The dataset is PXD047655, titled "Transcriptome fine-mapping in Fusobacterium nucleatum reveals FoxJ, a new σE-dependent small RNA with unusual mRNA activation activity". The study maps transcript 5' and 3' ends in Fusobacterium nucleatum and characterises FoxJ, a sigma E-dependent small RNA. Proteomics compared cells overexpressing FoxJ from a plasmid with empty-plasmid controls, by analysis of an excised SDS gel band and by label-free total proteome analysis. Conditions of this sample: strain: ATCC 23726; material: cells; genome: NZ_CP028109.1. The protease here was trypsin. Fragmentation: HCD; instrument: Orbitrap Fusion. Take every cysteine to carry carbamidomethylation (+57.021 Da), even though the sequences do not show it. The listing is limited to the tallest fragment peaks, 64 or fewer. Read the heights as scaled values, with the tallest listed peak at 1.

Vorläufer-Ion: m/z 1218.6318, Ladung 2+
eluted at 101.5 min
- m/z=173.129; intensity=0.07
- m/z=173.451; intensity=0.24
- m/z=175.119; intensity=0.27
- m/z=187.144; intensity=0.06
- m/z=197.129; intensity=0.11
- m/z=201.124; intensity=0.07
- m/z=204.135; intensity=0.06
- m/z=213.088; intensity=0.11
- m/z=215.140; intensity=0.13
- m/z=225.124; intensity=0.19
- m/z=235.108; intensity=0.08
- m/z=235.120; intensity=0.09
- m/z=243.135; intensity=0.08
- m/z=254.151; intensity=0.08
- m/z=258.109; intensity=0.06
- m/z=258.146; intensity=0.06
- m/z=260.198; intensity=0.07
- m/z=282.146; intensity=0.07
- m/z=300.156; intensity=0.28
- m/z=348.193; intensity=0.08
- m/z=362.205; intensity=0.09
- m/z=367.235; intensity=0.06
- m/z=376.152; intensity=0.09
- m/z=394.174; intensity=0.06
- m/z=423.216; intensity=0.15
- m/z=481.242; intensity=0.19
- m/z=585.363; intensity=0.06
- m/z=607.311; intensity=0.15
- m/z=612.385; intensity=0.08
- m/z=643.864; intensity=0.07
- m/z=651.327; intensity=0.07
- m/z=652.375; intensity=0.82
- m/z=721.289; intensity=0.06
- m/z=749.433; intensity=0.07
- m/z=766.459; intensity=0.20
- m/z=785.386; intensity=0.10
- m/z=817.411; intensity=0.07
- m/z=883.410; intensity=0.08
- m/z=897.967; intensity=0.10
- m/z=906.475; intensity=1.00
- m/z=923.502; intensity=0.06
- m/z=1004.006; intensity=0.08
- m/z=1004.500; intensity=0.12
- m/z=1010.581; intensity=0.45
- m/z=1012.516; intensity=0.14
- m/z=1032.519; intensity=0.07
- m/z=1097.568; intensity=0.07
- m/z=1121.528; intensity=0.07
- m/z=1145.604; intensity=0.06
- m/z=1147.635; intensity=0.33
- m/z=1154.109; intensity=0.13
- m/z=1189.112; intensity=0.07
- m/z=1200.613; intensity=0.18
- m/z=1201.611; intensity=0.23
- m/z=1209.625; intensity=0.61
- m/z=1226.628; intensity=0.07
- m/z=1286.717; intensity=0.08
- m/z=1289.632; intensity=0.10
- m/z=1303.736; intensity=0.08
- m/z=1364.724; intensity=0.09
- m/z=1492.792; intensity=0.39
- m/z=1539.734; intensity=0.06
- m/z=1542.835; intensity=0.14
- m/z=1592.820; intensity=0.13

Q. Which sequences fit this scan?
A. {"ELGIPDYMVDRHPFPGPGLGIR": "99%"}

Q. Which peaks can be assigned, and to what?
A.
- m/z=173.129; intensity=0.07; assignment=unassigned
- m/z=173.451; intensity=0.24; assignment=unassigned
- m/z=175.119; intensity=0.27; assignment=y1
- m/z=187.144; intensity=0.06; assignment=unassigned
- m/z=197.129; intensity=0.11; assignment=unassigned
- m/z=201.124; intensity=0.07; assignment=unassigned
- m/z=204.135; intensity=0.06; assignment=unassigned
- m/z=213.088; intensity=0.11; assignment=internal-PD
- m/z=215.140; intensity=0.13; assignment=a2
- m/z=225.124; intensity=0.19; assignment=b2-H2O
- m/z=235.108; intensity=0.08; assignment=unassigned
- m/z=235.120; intensity=0.09; assignment=internal-HP
- m/z=243.135; intensity=0.08; assignment=b2
- m/z=254.151; intensity=0.08; assignment=unassigned
- m/z=258.109; intensity=0.06; assignment=unassigned
- m/z=258.146; intensity=0.06; assignment=unassigned
- m/z=260.198; intensity=0.07; assignment=unassigned
- m/z=282.146; intensity=0.07; assignment=b3-H2O
- m/z=300.156; intensity=0.28; assignment=b3
- m/z=348.193; intensity=0.08; assignment=unassigned
- m/z=362.205; intensity=0.09; assignment=unassigned
- m/z=367.235; intensity=0.06; assignment=unassigned
- m/z=376.152; intensity=0.09; assignment=internal-PDY
- m/z=394.174; intensity=0.06; assignment=unassigned
- m/z=423.216; intensity=0.15; assignment=unassigned
- m/z=481.242; intensity=0.19; assignment=unassigned
- m/z=585.363; intensity=0.06; assignment=unassigned
- m/z=607.311; intensity=0.15; assignment=b6-H2O
- m/z=612.385; intensity=0.08; assignment=y6
- m/z=643.864; intensity=0.07; assignment=y12-NH3++
- m/z=651.327; intensity=0.07; assignment=unassigned
- m/z=652.375; intensity=0.82; assignment=y12++
- m/z=721.289; intensity=0.06; assignment=internal-PDYMVD
- m/z=749.433; intensity=0.07; assignment=y8-NH3
- m/z=766.459; intensity=0.20; assignment=y8
- m/z=785.386; intensity=0.10; assignment=unassigned
- m/z=817.411; intensity=0.07; assignment=unassigned
- m/z=883.410; intensity=0.08; assignment=unassigned
- m/z=897.967; intensity=0.10; assignment=y16-NH3++
- m/z=906.475; intensity=1.00; assignment=y16++
- m/z=923.502; intensity=0.06; assignment=unassigned
- m/z=1004.006; intensity=0.08; assignment=y18-NH3++
- m/z=1004.500; intensity=0.12; assignment=y18-NH3++ isotope
- m/z=1010.581; intensity=0.45; assignment=y10
- m/z=1012.516; intensity=0.14; assignment=y18++
- m/z=1032.519; intensity=0.07; assignment=unassigned
- m/z=1097.568; intensity=0.07; assignment=y20++
- m/z=1121.528; intensity=0.07; assignment=unassigned
- m/z=1145.604; intensity=0.06; assignment=y21-NH3++
- m/z=1147.635; intensity=0.33; assignment=y11
- m/z=1154.109; intensity=0.13; assignment=y21++
- m/z=1189.112; intensity=0.07; assignment=unassigned
- m/z=1200.613; intensity=0.18; assignment=unassigned
- m/z=1201.611; intensity=0.23; assignment=unassigned
- m/z=1209.625; intensity=0.61; assignment=p-H2O++
- m/z=1226.628; intensity=0.07; assignment=unassigned
- m/z=1286.717; intensity=0.08; assignment=y12-NH3
- m/z=1289.632; intensity=0.10; assignment=b11
- m/z=1303.736; intensity=0.08; assignment=y12
- m/z=1364.724; intensity=0.09; assignment=unassigned
- m/z=1492.792; intensity=0.39; assignment=unassigned
- m/z=1539.734; intensity=0.06; assignment=unassigned
- m/z=1542.835; intensity=0.14; assignment=unassigned
- m/z=1592.820; intensity=0.13; assignment=unassigned

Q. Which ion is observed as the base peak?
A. Ion y16++ is the peak at m/z 906.475: the last 16 residues (YMVDRHPFPGPGLGIR), charge 2+.